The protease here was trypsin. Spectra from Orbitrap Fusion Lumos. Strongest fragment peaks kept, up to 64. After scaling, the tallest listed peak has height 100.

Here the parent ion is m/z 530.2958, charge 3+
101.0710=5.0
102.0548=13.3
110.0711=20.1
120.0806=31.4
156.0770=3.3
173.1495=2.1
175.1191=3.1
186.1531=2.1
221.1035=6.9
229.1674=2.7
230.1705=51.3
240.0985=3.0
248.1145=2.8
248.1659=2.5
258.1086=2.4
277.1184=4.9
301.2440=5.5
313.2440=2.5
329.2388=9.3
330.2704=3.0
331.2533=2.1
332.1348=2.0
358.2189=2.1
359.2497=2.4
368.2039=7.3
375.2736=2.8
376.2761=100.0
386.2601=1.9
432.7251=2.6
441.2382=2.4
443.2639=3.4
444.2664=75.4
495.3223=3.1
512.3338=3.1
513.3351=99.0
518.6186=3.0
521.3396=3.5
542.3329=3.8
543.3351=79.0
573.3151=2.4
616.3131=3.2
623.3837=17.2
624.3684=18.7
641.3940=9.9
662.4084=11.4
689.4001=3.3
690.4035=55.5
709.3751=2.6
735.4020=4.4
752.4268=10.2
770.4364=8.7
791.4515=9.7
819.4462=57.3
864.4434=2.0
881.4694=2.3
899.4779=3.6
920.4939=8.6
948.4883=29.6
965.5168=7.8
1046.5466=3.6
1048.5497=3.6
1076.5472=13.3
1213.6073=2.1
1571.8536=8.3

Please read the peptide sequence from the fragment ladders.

Converting the precursor at m/z 530.2958 (3+) to neutral mass gives 1587.866 Da.

The y ladder begins at 19.018 (water plus a proton) and is read from the C-terminus:
y1 376.2761: +357.2583 = K(+229.16)
y2 513.3351: +137.0590 = H
y3 641.3940: +128.0589 = Q
y4 770.4364: +129.0424 = E
y5 899.4779: +129.0415 = E
y6 1046.5466: +147.0687 = F
Taking the last y ion from MH+ leaves 542.33 = an unread stretch

From the N-terminus, the b series, with one proton (1.007) as its origin:
b1 329.2388: +328.2315 = V with the terminal +229.16
b2 444.2664: +115.0276 = D
b3 543.3351: +99.0687 = V
b4 690.4035: +147.0684 = F
b5 819.4462: +129.0427 = E
b6 948.4883: +129.0421 = E
b7 1076.5472: +128.0589 = Q
b8 1213.6073: +137.0601 = H
How far from the last b ion to MH+ minus water? 357.25 = K(+229.16)

Assigned peptide (+229.16)-VDVFEEQHK(+229.16), theoretical mass 1587.866 Da.

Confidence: 99%
Assignments: y1 (376.2761), y2 (513.3351), b3 (543.3351), b2 (444.2664), b5 (819.4462), b4 (690.4035), whole tag (230.1705), immonium F (120.0806), b6 (948.4883), immonium H (110.0711), y3-NH3 (624.3684), y3-H2O (623.3837), b7 (1076.5472), immonium E (102.0548), a4 (662.4084), y4-H2O (752.4268), y3 (641.3940), a5 (791.4515), b1 (329.2388), y4 (770.4364), a6 (920.4939), a1 (301.2440), immonium Q (101.0710), internal FE (277.1184), y5 (899.4779), y6 (1046.5466), a7 (1048.5497), y2-H2O (495.3223), internal EQ-H2O (240.0985), internal EQ (258.1086), y5-H2O 2+ (441.2382), y7 2+ (573.3151), y1-NH3 (359.2497), y5-H2O (881.4694), b8 (1213.6073)